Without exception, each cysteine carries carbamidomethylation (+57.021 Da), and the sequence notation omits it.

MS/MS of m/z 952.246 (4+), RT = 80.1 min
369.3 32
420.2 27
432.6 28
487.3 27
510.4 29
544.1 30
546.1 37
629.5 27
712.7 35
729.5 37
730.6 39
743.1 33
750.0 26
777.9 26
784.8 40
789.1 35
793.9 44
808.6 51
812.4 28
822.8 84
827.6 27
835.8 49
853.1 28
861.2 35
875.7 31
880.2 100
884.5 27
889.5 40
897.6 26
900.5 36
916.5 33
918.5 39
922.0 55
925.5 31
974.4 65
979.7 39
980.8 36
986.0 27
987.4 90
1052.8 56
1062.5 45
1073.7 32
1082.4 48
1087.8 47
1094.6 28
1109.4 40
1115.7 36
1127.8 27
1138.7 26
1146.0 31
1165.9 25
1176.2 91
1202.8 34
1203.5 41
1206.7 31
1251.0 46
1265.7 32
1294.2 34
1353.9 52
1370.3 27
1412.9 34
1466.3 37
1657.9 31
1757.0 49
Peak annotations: 987.4 is y18²⁺, 974.4 is y8 or b18²⁺, 1052.8 is y19²⁺, 1082.4 is b20²⁺, 1109.4 is y20²⁺, 729.5 is y13²⁺, 1073.7 is y9, 1265.7 is y23²⁺, 510.4 is b5-H2O, 1165.9 is y21²⁺
Possible identities:
1. AQQSLPELSNHASILIMLTDGEPTEGVTDRTQILK, 90%
Molecular formula: C163H273N45O57S; Calculated monoisotopic mass: 3804.9568 Da; Explained intensity: 18%; Cleavages seen: 8 of 34; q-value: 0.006; Stretches of unproven order: A1-A12, S13-I14, L18-D20, G21-E22, P23-G26, V27-K35

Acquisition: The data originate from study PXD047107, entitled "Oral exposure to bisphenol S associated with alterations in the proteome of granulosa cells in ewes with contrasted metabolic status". Organism of origin: Ovis aries. Sample details: strain: Ile-de-France; material: granulosa cells from preovulatory follicles; fraction: gel band 1. Proteins were digested with trypsin. The data come from LTQ Orbitrap Velos. Fragment masses are of low resolution, good to about 0.5 m/z.